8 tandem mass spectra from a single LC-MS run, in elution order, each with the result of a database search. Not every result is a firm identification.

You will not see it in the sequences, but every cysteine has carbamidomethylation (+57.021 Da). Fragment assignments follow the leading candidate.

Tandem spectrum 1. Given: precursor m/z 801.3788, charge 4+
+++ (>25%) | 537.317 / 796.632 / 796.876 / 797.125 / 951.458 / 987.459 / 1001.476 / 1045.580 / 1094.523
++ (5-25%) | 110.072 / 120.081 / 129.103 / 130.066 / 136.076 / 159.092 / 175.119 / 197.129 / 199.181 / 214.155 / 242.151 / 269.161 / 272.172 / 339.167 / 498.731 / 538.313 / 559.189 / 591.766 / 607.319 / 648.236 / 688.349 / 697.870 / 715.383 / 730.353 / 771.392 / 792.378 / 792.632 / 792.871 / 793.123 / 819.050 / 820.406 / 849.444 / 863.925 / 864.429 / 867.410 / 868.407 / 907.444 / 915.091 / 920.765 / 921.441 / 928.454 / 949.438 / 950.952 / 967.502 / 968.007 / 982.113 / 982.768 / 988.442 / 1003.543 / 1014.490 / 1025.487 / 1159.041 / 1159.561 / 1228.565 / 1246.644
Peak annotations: prec-NH3^4 796.876, prec-NH3^4 13C 797.125, prec-H2O^4 796.632, y25^3 987.459, y18^2 1094.523, y16^2 13C 951.458, y17^2 1001.476, y16^2 950.952, a2 214.155, b9-H2O^2 498.731, y24^3 949.438, Imm-F 120.081, y14^2 13C 864.429, y15^2 907.444, b2 242.151, Imm-W 159.092, y19^2 1159.041, y14^2 863.925, y10-NH3 1246.644, Imm-H 110.072, y1 175.119, y2 272.172, y13^2 820.406, y11^2 697.870, b8-NH3 868.407, b3-NH3 339.167, b8-H2O 867.410, b10-H2O^2 591.766, b7-H2O 730.353
Best candidate: QLNSGTFHEWTSSSNMMEREVEVHLPR via the M+1 peak (prob. 0.90)
Modifications: none
Molecular formula: C136H209N41O45S2

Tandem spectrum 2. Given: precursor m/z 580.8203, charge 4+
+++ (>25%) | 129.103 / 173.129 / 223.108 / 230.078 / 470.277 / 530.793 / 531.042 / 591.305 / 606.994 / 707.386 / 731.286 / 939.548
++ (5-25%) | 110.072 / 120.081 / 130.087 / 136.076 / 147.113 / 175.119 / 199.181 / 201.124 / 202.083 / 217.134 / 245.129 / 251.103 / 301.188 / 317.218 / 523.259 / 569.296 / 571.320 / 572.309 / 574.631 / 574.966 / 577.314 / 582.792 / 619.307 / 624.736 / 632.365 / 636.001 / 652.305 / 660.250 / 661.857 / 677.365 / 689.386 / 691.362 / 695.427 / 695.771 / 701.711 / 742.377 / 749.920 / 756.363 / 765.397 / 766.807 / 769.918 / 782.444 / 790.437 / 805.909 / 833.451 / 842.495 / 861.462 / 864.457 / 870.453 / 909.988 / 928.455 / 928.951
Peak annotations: y17^3 707.386, a2 173.129, y7 939.548, y7^2 470.277, y17^4 13C 531.042, y17^4 530.793, y5 695.427, Imm-F 120.081, b2 201.124, y6 842.495, b12^2 691.362, Imm-H 110.072, y1 175.119
Best candidate: SLPMRAQFKANHPFLFFIR (prob. 0.90)
Modifications: none
Molecular formula: C111H166N30O23S

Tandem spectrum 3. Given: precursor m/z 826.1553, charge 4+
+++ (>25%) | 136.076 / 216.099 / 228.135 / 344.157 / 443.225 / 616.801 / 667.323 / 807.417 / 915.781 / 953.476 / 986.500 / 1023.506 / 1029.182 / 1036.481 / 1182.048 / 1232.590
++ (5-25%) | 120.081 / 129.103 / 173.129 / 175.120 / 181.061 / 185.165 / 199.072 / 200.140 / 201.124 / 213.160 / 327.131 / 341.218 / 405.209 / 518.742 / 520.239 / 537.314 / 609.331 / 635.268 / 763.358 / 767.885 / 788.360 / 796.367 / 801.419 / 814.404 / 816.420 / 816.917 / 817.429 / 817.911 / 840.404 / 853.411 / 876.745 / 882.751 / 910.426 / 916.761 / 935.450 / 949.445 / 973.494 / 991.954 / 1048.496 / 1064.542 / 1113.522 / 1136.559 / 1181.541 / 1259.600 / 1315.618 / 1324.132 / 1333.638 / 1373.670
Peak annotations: b2 216.099, y10 1232.590, y10^2 616.801, y24^3 953.476, b3 344.157, y23^3 915.781, y25^3 986.500, y26^3 1029.182, y19^2 13C 1182.048, y8 1036.481, b4 443.225, y11^2 667.323, internal-QV 228.135, Imm-Y 136.076, internal-VI-CO 185.165, b3-NH3 327.131, b2-NH3 199.072, internal-QV-CO 200.140, y1 175.120, y15^2 910.426, y6 763.358, y7 949.445, y19^2 1181.541, y3 405.209, y11 1333.638, y5 635.268, y22^3 882.751, y16^2 991.954, internal-VI 213.160, y4 520.239, y13^2 796.367, y17^2 1048.496, y11-H2O 1315.618, internal-QVI 341.218, y21^2 1259.600, y8^2 518.742
Best candidate: SQQVIVQGVHELYDLEETPVSWKDDTER via the M+1 peak (prob. 0.50); SQQVIVQ[Deamidated]GVHELYDLEETPVSWKDDTER (prob. 0.35)

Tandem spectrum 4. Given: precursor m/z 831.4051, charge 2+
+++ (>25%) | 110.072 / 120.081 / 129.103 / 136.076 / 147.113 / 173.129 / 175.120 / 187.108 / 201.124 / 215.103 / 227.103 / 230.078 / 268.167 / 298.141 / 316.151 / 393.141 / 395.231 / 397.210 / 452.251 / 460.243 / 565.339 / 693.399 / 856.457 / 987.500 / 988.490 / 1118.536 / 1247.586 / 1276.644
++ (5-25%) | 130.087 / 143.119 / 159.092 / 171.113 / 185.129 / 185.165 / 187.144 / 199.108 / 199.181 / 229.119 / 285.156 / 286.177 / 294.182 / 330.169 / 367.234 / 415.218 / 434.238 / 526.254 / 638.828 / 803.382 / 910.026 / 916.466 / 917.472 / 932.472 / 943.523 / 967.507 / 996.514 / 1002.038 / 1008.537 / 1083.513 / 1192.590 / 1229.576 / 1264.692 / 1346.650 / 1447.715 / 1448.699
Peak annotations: y10 1247.586, b3-H2O 298.141, a2 187.108, y7 856.457, Imm-Y 136.076, y8 987.500, Imm-F 120.081, y4 452.251, y9 1118.536, internal-VT-CO 173.129, b3 316.151, internal-VT 201.124, b2 215.103, y1-H2O 129.103, b4-H2O 397.210, y5 565.339, y1 147.113, y6 693.399, y3 395.231, y11 1346.650, internal-IG 171.113, y12 1447.715, y2 294.182, y10-H2O 1229.576, internal-TVE 330.169, internal-VE 229.119, y4-H2O 434.238, internal-IG-CO 143.119, b4 415.218, y1-NH3 130.087, b5-H2O 526.254
Best candidate: N[Deamidated]VTVEMMYQIGTFK (prob. 0.99)
Modifications: deamidation on N1
Molecular formula: C74H116N16O23S2

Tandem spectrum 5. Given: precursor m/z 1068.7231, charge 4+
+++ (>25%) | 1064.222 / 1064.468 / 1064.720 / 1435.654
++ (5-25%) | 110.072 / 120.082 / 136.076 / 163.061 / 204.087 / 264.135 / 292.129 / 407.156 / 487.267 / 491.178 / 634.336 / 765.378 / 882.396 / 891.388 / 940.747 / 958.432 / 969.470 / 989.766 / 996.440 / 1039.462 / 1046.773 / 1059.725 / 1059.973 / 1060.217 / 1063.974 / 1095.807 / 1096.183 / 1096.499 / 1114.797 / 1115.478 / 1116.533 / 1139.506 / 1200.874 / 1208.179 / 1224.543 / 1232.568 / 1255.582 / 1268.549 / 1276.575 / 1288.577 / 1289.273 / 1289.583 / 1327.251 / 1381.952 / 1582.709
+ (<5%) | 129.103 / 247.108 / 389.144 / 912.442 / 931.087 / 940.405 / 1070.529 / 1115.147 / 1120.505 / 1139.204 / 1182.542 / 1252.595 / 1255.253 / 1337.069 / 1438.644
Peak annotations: prec-NH3^4 13C2 1064.720, prec-NH3^4 13C 1064.468, prec-NH3^4 1064.222, y13 1435.654, y9 969.470, y12 13C 1289.583, y12 1288.577, prec-H2O^4 1063.974, y10 1116.533, y6 634.336, y7 765.378, y33^3 1200.874, y5 487.267, a2 264.135, Imm-H 110.072, y36^3 1327.251, b22-NH3^2 1224.543, Imm-Y 136.076, b23^2 1276.575, b4-NH3 491.178, b2 292.129, y14 1582.709, y27^3 996.440, Imm-F 120.082, b3 407.156, y8 912.442, b3-H2O 389.144
Best candidate: QYDTYGEEGLKDGHQSSHGDIFSHFFGDFGFMFGGTPR via the M+1 peak (prob. 0.85)
Modifications: none
Molecular formula: C193H260N50O60S

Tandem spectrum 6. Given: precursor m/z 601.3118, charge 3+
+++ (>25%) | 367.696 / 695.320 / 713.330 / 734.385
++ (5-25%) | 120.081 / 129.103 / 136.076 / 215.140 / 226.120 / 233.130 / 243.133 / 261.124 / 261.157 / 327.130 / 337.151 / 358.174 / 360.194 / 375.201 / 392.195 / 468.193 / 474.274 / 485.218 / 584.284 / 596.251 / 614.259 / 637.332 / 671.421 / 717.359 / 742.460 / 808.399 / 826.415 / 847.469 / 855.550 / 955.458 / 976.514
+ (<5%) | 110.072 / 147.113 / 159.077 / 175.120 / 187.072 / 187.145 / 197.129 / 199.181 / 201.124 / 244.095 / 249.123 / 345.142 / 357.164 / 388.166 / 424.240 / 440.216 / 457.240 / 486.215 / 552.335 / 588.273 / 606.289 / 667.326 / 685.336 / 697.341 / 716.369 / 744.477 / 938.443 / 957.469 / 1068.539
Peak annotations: y6 734.385, y6^2 367.696, b6 713.330, b6-H2O 695.320, b3-H2O 337.151, y5 637.332, b8 955.458, b5-H2O 596.251, y3 375.201, b7 826.415, y1-H2O 129.103, y6-NH3 717.359, internal-PY 261.124, b5 614.259, internal-PQMQ 485.218, internal-PY-CO 233.130, Imm-Y 136.076, y7 847.469, internal-LE 243.133, y8 976.514, b4-H2O 468.193, y2 261.157, internal-PQ 226.120, internal-PQMQV 584.284, y3-NH3 358.174, internal-LE-CO 215.140, internal-PYV 360.194, b7-H2O 808.399, y1 147.113, internal-QMQ 388.166, y4-NH3 457.240, b9 1068.539, y7^2 424.240, a6 685.336
Best candidate: EPQMQVLELPYVNNK (prob. 0.99)
Modifications: none
Molecular formula: C80H128N20O25S

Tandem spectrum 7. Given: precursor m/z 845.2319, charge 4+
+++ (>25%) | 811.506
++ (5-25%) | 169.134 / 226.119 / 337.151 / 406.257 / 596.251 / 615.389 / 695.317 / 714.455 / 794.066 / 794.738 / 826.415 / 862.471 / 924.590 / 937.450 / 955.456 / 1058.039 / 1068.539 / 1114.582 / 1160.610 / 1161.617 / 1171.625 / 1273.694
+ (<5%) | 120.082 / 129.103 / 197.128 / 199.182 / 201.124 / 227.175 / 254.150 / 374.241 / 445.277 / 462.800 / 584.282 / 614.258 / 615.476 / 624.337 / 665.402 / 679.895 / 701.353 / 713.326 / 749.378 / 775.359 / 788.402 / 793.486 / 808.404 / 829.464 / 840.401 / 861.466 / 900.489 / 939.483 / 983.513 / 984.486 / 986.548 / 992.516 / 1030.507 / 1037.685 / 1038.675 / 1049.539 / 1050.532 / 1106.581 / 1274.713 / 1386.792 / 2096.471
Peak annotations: y8 811.506, y8^2 406.257, y6 615.389, b9 1068.539, b6-H2O 695.317, y9 924.590, b8 955.456, b3-H2O 337.151, b18^2 1058.039, internal-PQ 226.119, b5-H2O 596.251, b19^2 1114.582, b8-H2O 937.450, y7 714.455, internal-PV-CO 169.134, b7 826.415, y10 1037.685, b6 713.326, b9-H2O 1050.532, y3 374.241, internal-LS 201.124, b7-H2O 808.404, b18-NH3^2 1049.539, y9^2 462.800, y4 445.277, b17^2 992.516, y1-H2O 129.103, internal-PV 197.128, b17-H2O^2 983.513, b5 614.258, internal-PVG 254.150, internal-II-CO 199.182, internal-II 227.175
Best candidate: EPQMQVLELPYVNNKLSMIILLPVGIANLK (prob. 0.99)
Modifications: none
Molecular formula: C155H261N37O42S2

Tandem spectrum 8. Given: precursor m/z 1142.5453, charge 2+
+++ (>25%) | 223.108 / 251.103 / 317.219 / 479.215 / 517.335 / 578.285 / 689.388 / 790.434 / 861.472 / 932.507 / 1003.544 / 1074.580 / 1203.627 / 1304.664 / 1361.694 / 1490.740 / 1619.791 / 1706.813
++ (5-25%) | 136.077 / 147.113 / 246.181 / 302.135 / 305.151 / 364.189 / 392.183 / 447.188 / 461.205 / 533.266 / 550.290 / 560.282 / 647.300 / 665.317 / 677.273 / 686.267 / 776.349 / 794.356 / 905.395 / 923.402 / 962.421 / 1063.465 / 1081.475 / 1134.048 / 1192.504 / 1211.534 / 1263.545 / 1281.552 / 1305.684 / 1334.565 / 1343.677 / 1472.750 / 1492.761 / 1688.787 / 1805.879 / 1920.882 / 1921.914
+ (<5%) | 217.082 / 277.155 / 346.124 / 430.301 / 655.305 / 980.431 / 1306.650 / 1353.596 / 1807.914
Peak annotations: y15 1361.694, y18 1706.813, b4 479.215, y11 1003.544, y9 861.472, y10 932.507, y12 1074.580, b2 251.103, y8 790.434, y7 689.388, y16 1490.740, a2 223.108, y13 1203.627, y3 317.219, b5 578.285, y5 517.335, y17 1619.791, y14 1304.664, a5 550.290, b3 364.189, y2 246.181, b6 665.317, b4-H2O 461.205, b8 923.402, y1 147.113, internal-YLD 392.183, b8-H2O 905.395, b11-H2O 1192.504, b7 794.356, b10-H2O 1063.465, prec-NH3^2 1134.048, b7-H2O 776.349, b12 1281.552, internal-DVS 302.135, b6-H2O 647.300, b13-H2O 1334.565, y18-H2O 1688.787, Imm-Y 136.077, y15-H2O 1343.677, b10 1081.475, b12-H2O 1263.545, b9-H2O 962.421, y19 1805.879, internal-SEE 346.124, y4 430.301, b9 980.431, internal-SE 217.082, internal-YL 277.155
Best candidate: SYLDVSEEGTEAAAATGDSIAVK (prob. 0.99)
Modifications: none
Molecular formula: C96H154N24O40

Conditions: Derived from Homo sapiens. The protease here was trypsin. Frag. method: HCD.